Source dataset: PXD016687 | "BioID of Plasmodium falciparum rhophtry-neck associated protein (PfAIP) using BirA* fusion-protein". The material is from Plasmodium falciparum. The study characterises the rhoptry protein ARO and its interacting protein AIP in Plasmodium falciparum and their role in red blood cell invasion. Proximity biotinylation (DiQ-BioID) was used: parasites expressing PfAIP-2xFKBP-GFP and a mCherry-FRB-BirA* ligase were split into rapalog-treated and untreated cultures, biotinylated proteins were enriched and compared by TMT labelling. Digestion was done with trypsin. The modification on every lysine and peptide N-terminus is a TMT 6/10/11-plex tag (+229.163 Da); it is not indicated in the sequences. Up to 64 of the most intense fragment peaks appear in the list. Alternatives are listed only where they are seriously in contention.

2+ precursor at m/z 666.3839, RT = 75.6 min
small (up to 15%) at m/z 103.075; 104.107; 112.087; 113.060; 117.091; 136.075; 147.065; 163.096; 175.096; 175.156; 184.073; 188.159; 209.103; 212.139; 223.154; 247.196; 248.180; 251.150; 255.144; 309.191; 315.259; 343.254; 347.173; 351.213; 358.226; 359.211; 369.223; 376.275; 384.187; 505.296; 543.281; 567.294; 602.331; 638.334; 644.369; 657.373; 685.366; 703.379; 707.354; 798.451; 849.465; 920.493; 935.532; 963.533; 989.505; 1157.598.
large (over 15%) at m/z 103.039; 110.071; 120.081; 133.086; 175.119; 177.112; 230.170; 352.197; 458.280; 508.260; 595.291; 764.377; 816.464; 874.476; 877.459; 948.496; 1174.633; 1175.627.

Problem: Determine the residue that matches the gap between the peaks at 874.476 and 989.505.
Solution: The difference is 115.029, which corresponds to aspartate (D), residue mass 115.027.

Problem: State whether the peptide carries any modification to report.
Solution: Modifications to report: none.

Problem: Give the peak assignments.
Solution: y1 = 175.119, y3 = 369.223, y8 = 874.476, y9 = 989.505, b1 = 343.254, b2 = 458.280, b4 = 602.331, b5 = 703.379, b6 = 816.464, b7 = 963.533, y2-NH3 = 255.144, y3-H2O = 351.213, y3-NH3 = 352.197, b5-H2O = 685.366, b6-H2O = 798.451, a1 = 315.259, a7 = 935.532, precursor-H2O(2+) = 657.373, immonium R-NH3 = 112.087, immonium F = 120.081, intact tag = 230.170

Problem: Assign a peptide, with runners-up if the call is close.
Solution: IDGSTIFPPR
Conf.: near certain, 99%
Alternatives: none

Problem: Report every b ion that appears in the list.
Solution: b1, b2, b4, b5, b6 and b7.